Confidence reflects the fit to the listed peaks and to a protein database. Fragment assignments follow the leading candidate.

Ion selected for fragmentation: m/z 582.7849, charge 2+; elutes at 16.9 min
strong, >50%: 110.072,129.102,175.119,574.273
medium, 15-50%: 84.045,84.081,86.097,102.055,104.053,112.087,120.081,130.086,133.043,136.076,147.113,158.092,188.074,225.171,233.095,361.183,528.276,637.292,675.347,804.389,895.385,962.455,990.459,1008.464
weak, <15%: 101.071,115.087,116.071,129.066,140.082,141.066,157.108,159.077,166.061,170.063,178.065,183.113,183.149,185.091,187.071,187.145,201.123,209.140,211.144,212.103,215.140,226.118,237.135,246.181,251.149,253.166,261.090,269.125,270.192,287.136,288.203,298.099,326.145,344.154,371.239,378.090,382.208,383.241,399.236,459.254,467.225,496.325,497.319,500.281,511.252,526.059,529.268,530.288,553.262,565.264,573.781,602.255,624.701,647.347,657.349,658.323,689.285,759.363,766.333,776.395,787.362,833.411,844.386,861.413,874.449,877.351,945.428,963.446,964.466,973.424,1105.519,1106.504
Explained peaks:
y1	175.12
y3	361.18
y5	637.29
y6	766.33
y7	895.39
y8	1008.46
b2	270.19
b3	399.24
b4	528.28
b5	675.35
b6	804.39
b7	861.41
b8	990.46
y1-H2O	157.11
y1-NH3	158.09
y2-NH3	287.14
y3-NH3	344.15
b2-NH3	253.17
b3-NH3	382.21
b4-NH3	511.25
b5-NH3	658.32
b6-NH3	787.36
b7-NH3	844.39
b8-NH3	973.42
a3	371.24
a4	500.28
a5	647.35
a6	776.40
a7	833.41
a8	962.46
prec-H2O²⁺	573.78
prec-NH3²⁺	574.27
int. EG-CO	159.08
int. EG	187.07
imm(E-H2O)	84.05
imm(L/I)	86.10
imm(E)	102.06
imm(R-NH3)	112.09
imm(F)	120.08
First choice: RLEEFEGER
Est. probability: 99%
Modifications: none
Intensity explained: 53%
Bonds covered: 8 of 8
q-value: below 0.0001
Taxon: Homo sapiens
Precursor neutral mass: 1163.555 Da
Order taken from the database: none

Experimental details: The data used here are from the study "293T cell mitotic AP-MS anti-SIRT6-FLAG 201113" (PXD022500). Sample organism: Homo sapiens. Proteolysis was carried out with trypsin. Acquisition details: instrument Q Exactive HF, fragmentation HCD.